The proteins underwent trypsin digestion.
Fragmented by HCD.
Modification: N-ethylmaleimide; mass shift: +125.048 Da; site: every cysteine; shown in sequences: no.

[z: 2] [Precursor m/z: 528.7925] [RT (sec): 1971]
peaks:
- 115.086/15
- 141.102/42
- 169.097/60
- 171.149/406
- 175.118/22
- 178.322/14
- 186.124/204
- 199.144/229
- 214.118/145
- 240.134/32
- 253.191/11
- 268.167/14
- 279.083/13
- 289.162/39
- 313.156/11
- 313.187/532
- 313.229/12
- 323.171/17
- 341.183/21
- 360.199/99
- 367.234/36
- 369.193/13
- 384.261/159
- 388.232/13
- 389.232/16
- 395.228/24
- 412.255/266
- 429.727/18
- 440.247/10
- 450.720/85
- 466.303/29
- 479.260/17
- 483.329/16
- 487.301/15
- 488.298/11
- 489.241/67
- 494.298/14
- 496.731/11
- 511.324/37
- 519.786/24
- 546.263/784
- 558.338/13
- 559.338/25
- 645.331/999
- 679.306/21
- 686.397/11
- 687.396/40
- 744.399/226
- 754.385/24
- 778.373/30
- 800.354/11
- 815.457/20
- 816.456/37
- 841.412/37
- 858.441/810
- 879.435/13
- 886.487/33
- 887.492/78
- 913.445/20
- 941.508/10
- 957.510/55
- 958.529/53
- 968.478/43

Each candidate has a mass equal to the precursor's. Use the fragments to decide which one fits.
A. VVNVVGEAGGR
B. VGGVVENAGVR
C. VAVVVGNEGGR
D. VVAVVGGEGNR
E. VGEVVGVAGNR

A fits best. Per candidate, the matched b and y ions number 16 for A, 9 for B, 5 for C, 7 for D and 4 for E.

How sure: 99%
Fragment annotation: 175.118: y1; 289.162: y3; 360.199: y4; 489.241: y5; 546.263: y6; 645.331: y7; 323.171: y7^2; 744.399: y8; 858.441: y9; 429.727: y9^2; 957.510: y10; 479.260: y10^2; 199.144: b2; 313.187: b3; 412.255: b4; 511.324: b5; 841.412: y9-NH3; 395.228: b4-NH3; 494.298: b5-NH3; 171.149: a2; 384.261: a4; 483.329: a5; 519.786: prec-H2O^2; 186.124: int VN-CO; 214.118: int VN